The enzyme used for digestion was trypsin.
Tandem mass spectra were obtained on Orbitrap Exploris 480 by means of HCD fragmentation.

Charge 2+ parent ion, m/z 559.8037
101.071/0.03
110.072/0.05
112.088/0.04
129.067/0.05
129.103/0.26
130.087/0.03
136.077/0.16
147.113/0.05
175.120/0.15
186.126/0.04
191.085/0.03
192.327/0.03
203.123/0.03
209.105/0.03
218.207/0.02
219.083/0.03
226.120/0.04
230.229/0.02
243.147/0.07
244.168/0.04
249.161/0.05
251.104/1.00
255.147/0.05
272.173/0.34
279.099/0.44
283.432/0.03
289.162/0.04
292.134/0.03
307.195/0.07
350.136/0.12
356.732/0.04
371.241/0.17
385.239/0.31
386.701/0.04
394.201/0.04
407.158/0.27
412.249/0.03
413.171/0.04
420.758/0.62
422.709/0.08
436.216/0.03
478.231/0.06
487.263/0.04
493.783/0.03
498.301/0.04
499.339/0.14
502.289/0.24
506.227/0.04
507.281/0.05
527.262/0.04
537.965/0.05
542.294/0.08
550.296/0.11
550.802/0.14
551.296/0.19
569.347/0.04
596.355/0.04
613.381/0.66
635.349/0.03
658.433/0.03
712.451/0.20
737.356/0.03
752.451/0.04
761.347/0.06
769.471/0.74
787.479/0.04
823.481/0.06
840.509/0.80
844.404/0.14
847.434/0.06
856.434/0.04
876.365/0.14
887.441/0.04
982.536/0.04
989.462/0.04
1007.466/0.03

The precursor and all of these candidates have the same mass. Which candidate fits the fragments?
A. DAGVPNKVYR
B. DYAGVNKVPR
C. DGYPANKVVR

Result: B, DYAGVNKVPR. b and y ions matched in the spectrum: 2 for A, 18 for B and 2 for C.

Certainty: 99%
Labelled peaks: y1+ +R = 175.120; y2+ +P = 272.173; y3+ +V = 371.241; y4+ +K = 499.339; y5+ +N = 613.381; y5++ = 307.195; y6+ +V = 712.451; y6++ = 356.732; y7+ +G = 769.471; y7++ = 385.239; y8+ +A = 840.509; y8++ = 420.758; y9++ +Y = 502.289; b2+ +DY = 279.099; b3+ +A = 350.136; b4+ +G = 407.158; b5+ +V = 506.227; b8+ +NKV = 847.434; y2-NH3+ = 255.147; y5-NH3+ = 596.355; y7-NH3+ = 752.451; y8-NH3+ = 823.481; a2+ = 251.104; a5+ = 478.231; precursor-H2O++ = 550.802; precursor-NH3++ = 551.296; int. AG-CO = 101.071; int. AG = 129.067; int. NK = 243.147; immonium R-NH3 = 112.088; immonium Y = 136.077